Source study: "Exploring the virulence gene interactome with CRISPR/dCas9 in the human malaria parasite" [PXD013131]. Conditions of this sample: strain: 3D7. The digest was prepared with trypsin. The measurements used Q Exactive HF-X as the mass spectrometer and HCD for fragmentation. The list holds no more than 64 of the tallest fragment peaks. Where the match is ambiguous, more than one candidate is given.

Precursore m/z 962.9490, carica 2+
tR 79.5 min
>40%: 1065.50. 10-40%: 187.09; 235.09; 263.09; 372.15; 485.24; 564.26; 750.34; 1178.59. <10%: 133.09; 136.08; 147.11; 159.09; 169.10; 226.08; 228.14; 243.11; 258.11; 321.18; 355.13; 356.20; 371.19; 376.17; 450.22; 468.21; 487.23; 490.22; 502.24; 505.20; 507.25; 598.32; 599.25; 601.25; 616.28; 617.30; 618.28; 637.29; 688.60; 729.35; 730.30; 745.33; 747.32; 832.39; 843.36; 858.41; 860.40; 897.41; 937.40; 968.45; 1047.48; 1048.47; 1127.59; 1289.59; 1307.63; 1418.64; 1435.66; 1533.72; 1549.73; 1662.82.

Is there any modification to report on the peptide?
No, there is none to report.

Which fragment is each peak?
* 147.11 = y1
* 321.18 = y3
* 450.22 = y4
* 564.26 = y5
* 750.34 = y6
* 897.41 = y7
* 968.45 = y8
* 1065.50 = y9
* 1178.59 = y10
* 1307.63 = y11
* 1549.73 = y13
* 1662.82 = y14
* 263.09 = b2
* 376.17 = b3
* 490.22 = b4
* 618.28 = b5
* 747.32 = b6
* 860.40 = b7
* 1048.47 = y9-NH3
* 601.25 = b5-NH3
* 730.30 = b6-NH3
* 235.09 = a2
* 169.10 = int PA
* 228.14 = int IN
* 243.11 = int NQ
* 258.11 = int QE
* 356.20 = int INQ
* 371.19 = int QEI
* 372.15 = int NQE
* 485.24 = int INQE
* 502.24 = int PAFW
* 745.33 = int PAFWNE
* 159.09 = imm(W)

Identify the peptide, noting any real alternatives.
MMINQEIPAFWNESSK [0.99]

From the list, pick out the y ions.
y1, y3, y4, y5, y6, y7, y8, y9, y10, y11, y13 and y14.